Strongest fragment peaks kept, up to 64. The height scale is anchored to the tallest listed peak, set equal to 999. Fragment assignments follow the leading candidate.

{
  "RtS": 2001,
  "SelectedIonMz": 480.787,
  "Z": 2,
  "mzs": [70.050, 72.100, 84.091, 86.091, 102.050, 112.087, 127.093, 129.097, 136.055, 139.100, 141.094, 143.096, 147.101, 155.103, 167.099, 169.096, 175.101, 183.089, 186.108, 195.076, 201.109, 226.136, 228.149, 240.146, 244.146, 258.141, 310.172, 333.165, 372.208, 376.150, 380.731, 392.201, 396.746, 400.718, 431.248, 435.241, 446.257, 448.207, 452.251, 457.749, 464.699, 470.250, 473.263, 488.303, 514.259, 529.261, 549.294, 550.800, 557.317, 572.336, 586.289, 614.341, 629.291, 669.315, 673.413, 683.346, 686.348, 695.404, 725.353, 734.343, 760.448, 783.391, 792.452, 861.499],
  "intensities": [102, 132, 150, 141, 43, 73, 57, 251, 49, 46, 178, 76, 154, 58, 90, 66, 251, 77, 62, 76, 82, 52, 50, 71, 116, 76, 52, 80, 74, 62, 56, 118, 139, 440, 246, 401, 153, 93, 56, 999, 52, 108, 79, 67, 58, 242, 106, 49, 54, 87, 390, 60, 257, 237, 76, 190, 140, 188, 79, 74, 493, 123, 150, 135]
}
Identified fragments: 760.448 y6, 431.248 y7++, 861.499 y7, 572.336 b5, 473.263 b4, 673.413 y5, 258.141 y2-H2O, 372.208 y3-NH3, 488.303 y4, 380.731 y6++
Rank 1: VTSK[Carbamidomethyl]VIEK
Conf.: 90%
Other contenders: none found
PTMs: carbamidomethylation on K4
Elemental formula: C42H77N11O14
Monoisotopic mass: 959.5651 Da
Share of listed intensity explained: 15%
Bond coverage: 5 of 7
From protein: Serum amyloid P-component (APCS, P02743)

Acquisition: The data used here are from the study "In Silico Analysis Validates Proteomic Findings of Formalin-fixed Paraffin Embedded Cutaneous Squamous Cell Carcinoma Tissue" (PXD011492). The sample comes from Homo sapiens. Experimental condition: material: skin tissue, formalin-fixed paraffin-embedded, laser-capture microdissected; clinical group: cutaneous squamous cell carcinoma tumor. Digestion of the proteins employed trypsin. For these measurements the instrument was LTQ Orbitrap.